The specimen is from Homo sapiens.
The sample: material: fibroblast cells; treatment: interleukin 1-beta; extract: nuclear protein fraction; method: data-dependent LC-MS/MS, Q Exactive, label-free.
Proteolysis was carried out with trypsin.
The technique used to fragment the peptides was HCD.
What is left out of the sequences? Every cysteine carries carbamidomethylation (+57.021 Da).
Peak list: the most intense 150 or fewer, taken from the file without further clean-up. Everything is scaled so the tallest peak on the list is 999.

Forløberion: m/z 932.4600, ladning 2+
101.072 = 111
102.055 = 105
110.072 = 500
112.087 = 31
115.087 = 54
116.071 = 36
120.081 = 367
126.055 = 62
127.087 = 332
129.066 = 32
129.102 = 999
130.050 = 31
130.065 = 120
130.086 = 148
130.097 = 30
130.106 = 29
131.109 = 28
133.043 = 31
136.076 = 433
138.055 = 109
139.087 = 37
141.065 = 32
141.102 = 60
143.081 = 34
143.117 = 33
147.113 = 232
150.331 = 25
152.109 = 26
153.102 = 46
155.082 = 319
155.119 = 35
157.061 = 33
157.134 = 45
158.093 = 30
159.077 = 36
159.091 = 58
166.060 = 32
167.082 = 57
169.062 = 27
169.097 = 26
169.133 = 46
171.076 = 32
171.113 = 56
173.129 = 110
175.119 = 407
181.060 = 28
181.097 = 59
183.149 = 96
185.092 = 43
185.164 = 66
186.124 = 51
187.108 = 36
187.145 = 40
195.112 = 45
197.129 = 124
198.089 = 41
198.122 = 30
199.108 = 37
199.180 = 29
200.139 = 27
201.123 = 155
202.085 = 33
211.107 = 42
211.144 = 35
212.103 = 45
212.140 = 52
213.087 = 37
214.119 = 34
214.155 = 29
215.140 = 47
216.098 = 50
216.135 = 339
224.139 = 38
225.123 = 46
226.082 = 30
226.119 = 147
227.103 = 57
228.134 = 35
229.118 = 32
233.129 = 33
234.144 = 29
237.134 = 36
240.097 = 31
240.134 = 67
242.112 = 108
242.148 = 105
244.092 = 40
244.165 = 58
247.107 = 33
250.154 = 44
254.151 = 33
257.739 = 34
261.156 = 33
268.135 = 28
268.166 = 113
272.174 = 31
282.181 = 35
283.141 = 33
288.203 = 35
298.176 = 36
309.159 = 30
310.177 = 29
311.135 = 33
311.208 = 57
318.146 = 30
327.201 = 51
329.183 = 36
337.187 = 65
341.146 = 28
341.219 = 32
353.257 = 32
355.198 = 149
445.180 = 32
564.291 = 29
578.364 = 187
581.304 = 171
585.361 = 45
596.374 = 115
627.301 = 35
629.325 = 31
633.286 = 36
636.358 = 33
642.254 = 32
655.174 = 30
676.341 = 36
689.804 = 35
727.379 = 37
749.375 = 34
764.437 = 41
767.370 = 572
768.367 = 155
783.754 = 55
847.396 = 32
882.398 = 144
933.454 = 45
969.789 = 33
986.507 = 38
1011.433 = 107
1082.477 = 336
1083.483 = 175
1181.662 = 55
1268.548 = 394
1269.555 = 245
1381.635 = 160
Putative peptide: GPLSKLWAEDGEFTSAR
Confidence: probable
Formula: C83H126N22O27
Calculated mass: 1862.9163 Da
Explained intensity: 39%
Bonds covered: 11 of 16
Protein match: PALM2-AKAP2 fusion protein (PALM2AKAP2, Q9Y2D5)
Measured neutral mass: 1862.905 Da
Residues the ladder does not order: G1-P2, G11-E12, F13-A16
Explained peaks: 175.119: y1 | 581.304: y5 | 767.370: y7 | 882.398: y8 | 1011.433: y9 | 1082.477: y10 | 1268.548: y11 | 1381.635: y12 | 155.082: b2 | 268.166: b3 | 355.198: b4 | 596.374: b6 | 158.093: y1-NH3 | 250.154: b3-H2O | 337.187: b4-H2O | 578.364: b6-H2O | 764.437: b7-H2O | 127.087: a2 | 327.201: a4 | 298.176: int(PLS) | 102.055: E immonium | 112.087: R-NH3 immonium | 120.081: F immonium | 159.091: W immonium | 768.367: y7 M+1 | 1083.483: y10 M+1 | 1269.555: y11 M+1